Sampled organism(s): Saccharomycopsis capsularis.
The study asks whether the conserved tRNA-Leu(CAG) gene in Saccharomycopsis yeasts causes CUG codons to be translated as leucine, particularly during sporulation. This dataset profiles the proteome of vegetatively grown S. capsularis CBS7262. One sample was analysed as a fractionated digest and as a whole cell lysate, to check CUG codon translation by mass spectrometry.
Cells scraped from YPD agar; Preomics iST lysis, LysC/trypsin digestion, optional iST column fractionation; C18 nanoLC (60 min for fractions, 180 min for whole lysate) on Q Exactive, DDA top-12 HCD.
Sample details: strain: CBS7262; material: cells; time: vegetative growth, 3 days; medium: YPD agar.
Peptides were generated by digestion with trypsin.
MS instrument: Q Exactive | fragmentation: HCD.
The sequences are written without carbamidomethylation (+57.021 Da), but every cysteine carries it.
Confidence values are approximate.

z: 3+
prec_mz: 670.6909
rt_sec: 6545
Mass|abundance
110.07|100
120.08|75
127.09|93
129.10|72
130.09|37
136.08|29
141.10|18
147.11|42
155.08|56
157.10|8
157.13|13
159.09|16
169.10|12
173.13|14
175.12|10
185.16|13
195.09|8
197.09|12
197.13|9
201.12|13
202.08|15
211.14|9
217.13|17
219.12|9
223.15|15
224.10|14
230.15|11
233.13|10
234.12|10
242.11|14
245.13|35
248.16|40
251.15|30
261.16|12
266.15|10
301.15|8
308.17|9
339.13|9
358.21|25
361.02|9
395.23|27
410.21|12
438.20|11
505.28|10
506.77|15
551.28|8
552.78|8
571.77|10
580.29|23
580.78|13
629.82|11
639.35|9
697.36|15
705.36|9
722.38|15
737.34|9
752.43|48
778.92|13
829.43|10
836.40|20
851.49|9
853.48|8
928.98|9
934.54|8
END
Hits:
1) GPSNVLHLGHM(ox)VPFLFTK 0.99
Chemical formula: C94H144N24O23S
Intensity explained: 72%
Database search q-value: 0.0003
Protein: Tryptophan--tRNA ligase, cytoplasmic (DASC09_013110, A0AAV5QH38)
Measured neutral mass: 2009.051 Da
Peak annotations: 110.07 is imm H, 120.08 is imm F, 127.09 is a2, 129.10 is y1-H2O, 130.09 is y1-NH3, 147.11 is y1, 155.08 is b2, 195.09 is int(GH), 197.13 is int(VP), 202.08 is int(SN), 217.13 is int(PF-CO), 223.15 is int(LH-CO), 224.10 is b3-H2O, 230.15 is y2-H2O, 242.11 is b3, 245.13 is int(PF), 248.16 is y2, 251.15 is int(LH), 261.16 is int(FL), 301.15 is int(SNV), 308.17 is int(HLG), 339.13 is b4-NH3, 358.21 is int(PFL), 395.23 is y3, 438.20 is b5-NH3, 505.28 is int(PFLF), 506.77 is b10 2+, 551.28 is b6-NH3, 571.77 is b11-NH3 2+, 580.29 is b11 2+, 629.82 is b12 2+, 705.36 is b7, 752.43 is y6, 934.54 is y8-CH4SO